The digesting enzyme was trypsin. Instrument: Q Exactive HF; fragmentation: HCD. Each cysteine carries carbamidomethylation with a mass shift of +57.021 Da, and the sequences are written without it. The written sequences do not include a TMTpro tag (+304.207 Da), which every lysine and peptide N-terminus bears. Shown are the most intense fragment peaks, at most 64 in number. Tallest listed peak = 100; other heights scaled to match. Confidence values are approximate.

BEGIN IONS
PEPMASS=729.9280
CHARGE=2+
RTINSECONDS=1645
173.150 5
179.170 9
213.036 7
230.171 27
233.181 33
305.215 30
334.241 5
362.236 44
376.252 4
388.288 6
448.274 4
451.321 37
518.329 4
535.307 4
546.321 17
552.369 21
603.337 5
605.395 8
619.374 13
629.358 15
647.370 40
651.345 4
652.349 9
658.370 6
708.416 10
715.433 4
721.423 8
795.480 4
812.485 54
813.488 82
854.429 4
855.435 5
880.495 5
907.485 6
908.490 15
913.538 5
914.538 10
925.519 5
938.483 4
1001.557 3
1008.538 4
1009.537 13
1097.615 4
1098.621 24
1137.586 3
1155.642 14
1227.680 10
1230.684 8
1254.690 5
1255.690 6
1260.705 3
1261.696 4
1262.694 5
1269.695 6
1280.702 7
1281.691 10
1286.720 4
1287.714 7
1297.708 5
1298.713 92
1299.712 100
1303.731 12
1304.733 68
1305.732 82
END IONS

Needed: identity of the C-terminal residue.
The residue is lysine (K).

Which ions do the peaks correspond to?
451.321 is y1 +K | 552.369 is y2 +T | 715.433 is y3 +Y | 812.485 is y4 +P | 913.538 is y5 +T | 1097.615 is y7 +PS | 362.236 is b1 +G | 546.321 is b3 +PS | 647.370 is b4 +T | 907.485 is b6 +PY | 1008.538 is b7 +T | 629.358 is b4-H2O | 334.241 is a1 | 518.329 is a3 | 619.374 is a4 | 305.215 is cleaved tag

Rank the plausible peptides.
#1 GPSTPYTK, probability 99%